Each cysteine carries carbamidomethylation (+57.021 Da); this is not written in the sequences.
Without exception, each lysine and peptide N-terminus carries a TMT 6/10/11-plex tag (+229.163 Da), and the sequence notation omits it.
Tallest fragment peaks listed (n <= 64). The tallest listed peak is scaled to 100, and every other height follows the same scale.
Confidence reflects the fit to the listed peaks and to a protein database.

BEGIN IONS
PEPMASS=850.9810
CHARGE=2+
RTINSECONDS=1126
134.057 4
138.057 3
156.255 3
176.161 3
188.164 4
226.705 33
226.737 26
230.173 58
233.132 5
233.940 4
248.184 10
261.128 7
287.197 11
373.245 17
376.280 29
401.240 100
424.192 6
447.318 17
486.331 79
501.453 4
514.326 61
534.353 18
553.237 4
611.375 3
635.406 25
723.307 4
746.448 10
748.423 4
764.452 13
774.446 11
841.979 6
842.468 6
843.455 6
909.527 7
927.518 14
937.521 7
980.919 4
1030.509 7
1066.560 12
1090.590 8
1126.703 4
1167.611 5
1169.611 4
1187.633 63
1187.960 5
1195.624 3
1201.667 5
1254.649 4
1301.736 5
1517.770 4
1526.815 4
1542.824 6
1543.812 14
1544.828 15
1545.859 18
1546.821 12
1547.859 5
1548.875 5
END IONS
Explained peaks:
tag ion 230.173
int(PY-CO) 233.132
int(PY) 261.128
b1 287.197
a2 373.245
y1 376.280
b2 401.240
int(PYY) 424.192
y2 447.318
a3 486.331
b3 514.326
y3 534.353
int(PYYE) 553.237
b4 611.375
y4 635.406
y5-H2O 746.448
y5 764.452
b5 774.446
p-H2O 2+ 841.979
p-NH3 2+ 842.468
a6 909.527
y6 927.518
b6 937.521
b7 1066.560
y7 1090.590
b8 1167.611
y8-H2O 1169.611
y8 1187.633
b9 1254.649
Rank 1: GNIPYYETSAK - secure, 99%
Modified residues: only the fixed ones
Monoisotopic mass: 1699.9187 Da
Precursor mass error: +16.9 ppm
Backbone bonds with an ion: 10 of 10
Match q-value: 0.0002
Precursor neutral mass: 1699.947 Da

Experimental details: The sample was sourced from Arabidopsis thaliana. Recorded for this sample: material: whole seedlings. Peptides were produced with trypsin as the protease. Tandem mass spectra were obtained on Q Exactive by means of HCD fragmentation.